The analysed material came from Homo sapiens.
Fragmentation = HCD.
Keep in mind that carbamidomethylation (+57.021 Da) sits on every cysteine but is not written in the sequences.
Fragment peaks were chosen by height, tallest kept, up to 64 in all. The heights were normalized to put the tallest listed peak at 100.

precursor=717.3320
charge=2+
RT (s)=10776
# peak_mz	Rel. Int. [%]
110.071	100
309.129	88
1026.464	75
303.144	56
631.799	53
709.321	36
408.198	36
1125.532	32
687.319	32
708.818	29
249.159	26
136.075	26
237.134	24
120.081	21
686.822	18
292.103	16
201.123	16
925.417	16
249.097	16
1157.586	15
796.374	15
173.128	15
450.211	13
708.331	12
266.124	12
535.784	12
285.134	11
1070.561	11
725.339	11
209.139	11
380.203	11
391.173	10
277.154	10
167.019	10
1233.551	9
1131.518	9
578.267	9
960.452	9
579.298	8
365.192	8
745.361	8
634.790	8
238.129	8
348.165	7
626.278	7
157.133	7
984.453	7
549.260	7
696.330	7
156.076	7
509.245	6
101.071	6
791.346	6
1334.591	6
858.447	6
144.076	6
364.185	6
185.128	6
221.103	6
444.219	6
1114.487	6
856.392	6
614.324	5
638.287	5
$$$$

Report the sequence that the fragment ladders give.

Precursor neutral mass is 1432.649 Da (m/z 717.3320, charge state 2+).

y ladder, read from the C-terminal end, beginning with water plus a proton (19.018):
y2 303.144: +284.126 = a gap consistent with F + H
y3 450.211: +147.067 = F
y4 578.267: +128.056 = Q
y5 725.339: +147.072 = F
y6 796.374: +71.035 = A
y7 925.417: +129.043 = E
y8 1026.464: +101.047 = T
y9 1125.532: +99.068 = V
End of the y ladder to MH+: 308.12 = an unresolved gap

b fragments, read from the N-terminus, starting with one proton (1.007):
b? 309.129: +308.122 = an unresolved gap
b? 408.198: +99.069 = V
b? 509.245: +101.047 = T
b? 638.287: +129.042 = E
b? 709.321: +71.034 = A
b? 856.392: +147.071 = F
b? 984.453: +128.061 = Q
b? 1131.518: +147.065 = F
Remainder from the last b ion to MH+ minus water: 284.13 = a gap consistent with F + H

Together the steps give [gap 308.122]VTEAFQF[gap 284.126], with each open stretch written as its mass.

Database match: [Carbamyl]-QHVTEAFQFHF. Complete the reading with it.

Gap 308.122 -> [Carbamyl]-QH (308.123)
Gap 284.126 -> HF (284.127)
Peptide mass: 1432.652 Da (calculated).

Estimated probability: 99%
Ions assigned: 303.144 is y2, 450.211 is y3, 578.267 is y4, 725.339 is y5, 796.374 is y6, 925.417 is y7, 1026.464 is y8, 1125.532 is y9, 631.799 is y10++, 309.129 is b2, 408.198 is b3, 509.245 is b4, 638.287 is b5, 709.321 is b6, 856.392 is b7, 984.453 is b8, 1131.518 is b9, 634.790 is b10++, 285.134 is y2-H2O, 292.103 is b2-NH3, 391.173 is b3-NH3, 1114.487 is b9-NH3, 626.278 is b10-NH3++, 144.076 is a1, 380.203 is a3, 708.331 is precursor-H2O++, 708.818 is precursor-NH3++, 173.128 is int VT-CO, 201.123 is int VT, 209.139 is int HV-CO, 237.134 is int HV, 101.071 is Imm-Q, 110.071 is Imm-H, 120.081 is Imm-F